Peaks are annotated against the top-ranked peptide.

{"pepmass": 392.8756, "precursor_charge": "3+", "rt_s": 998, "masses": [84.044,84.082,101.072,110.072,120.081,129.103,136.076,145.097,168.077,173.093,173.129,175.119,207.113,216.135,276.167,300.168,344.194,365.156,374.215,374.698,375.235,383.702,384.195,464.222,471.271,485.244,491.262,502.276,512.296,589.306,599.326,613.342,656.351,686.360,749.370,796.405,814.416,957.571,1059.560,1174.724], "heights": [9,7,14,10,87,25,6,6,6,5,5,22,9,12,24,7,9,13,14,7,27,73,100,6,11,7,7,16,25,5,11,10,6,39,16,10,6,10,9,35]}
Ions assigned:
- imm(F), 120.081
- y6, 686.360
- y1, 175.119
- y4, 502.276
- imm(Q), 101.072
- y3, 374.215
- y7-H2O, 796.405
- int SKQ, 344.194
- imm(Q-NH3), 84.044
- a2, 207.113
- b4, 491.262
- y4-NH3, 485.244
- imm(K-NH3), 84.082
- y7, 814.416
- y5, 589.306
Candidates, best first:
* FSKQPSQAQR: near certain, 99%
Modified residues: none
Error: +0.2 ppm
Explained intensity: 36%
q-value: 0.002
From protein: Tetratricopeptide repeat protein 19, mitochondrial (TTC19, Q6DKK2)
Taxon: Homo sapiens
Precursor neutral mass: 1175.605 Da

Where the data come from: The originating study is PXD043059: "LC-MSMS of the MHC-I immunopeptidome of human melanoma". Species: Homo sapiens. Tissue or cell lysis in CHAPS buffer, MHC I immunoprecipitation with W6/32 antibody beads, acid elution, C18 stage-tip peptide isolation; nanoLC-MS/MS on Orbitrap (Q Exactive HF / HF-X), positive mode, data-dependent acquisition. Sample details: extract: MHC class I immunoprecipitated peptides. No protease step here; the peptides were measured undigested.